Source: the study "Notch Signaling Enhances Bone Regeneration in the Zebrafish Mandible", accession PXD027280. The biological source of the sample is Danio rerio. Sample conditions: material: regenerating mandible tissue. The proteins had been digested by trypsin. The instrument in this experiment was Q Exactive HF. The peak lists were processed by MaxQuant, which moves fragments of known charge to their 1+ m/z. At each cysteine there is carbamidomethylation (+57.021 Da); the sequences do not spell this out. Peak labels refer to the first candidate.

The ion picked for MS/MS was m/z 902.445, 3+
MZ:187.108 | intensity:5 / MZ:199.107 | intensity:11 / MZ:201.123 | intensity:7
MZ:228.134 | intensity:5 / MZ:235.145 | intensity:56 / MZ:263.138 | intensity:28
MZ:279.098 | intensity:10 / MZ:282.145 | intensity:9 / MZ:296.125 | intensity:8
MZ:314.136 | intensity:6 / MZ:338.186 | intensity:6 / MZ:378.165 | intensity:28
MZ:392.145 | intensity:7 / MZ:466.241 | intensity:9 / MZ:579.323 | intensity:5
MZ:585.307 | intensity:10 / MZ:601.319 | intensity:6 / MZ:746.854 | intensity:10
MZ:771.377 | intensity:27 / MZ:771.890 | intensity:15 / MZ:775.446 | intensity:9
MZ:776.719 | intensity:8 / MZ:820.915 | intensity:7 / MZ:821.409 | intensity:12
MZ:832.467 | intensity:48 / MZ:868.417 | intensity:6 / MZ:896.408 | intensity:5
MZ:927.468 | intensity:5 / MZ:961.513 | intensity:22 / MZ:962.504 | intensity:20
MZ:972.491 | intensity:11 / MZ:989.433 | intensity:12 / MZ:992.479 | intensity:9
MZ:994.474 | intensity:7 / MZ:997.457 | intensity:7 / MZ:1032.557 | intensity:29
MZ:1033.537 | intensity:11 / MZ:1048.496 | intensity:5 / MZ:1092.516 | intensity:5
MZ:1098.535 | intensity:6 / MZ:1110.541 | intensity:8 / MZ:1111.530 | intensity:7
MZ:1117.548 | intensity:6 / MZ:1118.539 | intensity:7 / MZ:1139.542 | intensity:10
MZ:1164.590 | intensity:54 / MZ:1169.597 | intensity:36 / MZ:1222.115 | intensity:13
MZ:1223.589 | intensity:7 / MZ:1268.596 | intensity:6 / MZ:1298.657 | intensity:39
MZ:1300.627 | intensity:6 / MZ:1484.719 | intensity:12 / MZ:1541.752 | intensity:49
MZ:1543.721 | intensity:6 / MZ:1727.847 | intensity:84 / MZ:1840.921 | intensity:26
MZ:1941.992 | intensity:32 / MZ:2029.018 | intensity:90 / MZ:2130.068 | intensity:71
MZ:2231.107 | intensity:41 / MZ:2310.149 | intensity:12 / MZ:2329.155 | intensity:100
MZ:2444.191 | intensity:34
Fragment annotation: y2 +YR = 338.19; y3 +Q = 466.24; y4 +I = 579.32; y6 +PV = 775.45; y7 +G = 832.47; y8 +E = 961.51; y9 +A = 1032.56; y10 +H = 1169.60; y10(2+) = 585.31; y11 +E = 1298.66; y12 +W = 1484.72; y13 +G = 1541.75; y13(2+) = 771.38; y14(2+) +V = 820.92; y15 +S = 1727.85; y16 +L = 1840.92; y17 +T = 1941.99; y18 +S = 2029.02; y19 +T = 2130.07; y20 +T = 2231.11; y22(2+) +DP = 1222.12; b2 +VY = 263.14; b3 +D = 378.17; b11 = 1164.59; y17-18(2+) = 962.50; y21-18 = 2310.15; b21-18(2+) = 1111.53; a2 = 235.15; int SV = 187.11; int PT = 199.11; int LS = 201.12; int YD = 279.10; int DPT-18 = 296.13; int DPT = 314.14; int PTTSTL = 601.32
Possible peptides:
1) VYDPTTSTLSVGWEHAEGPVIQYR: 99%
Mods: none | Formula: C122H181N31O39 | Monoisotopic mass: 2704.3133 Da | Intensity explained: 73% | Bonds covered: 20 of 23 | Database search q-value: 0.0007 | Protein: Collagen alpha-1(XII) chain (col12a1a, A0AB32TBL0) | Residues: 2032-2055 | Observed mass: 2704.313 Da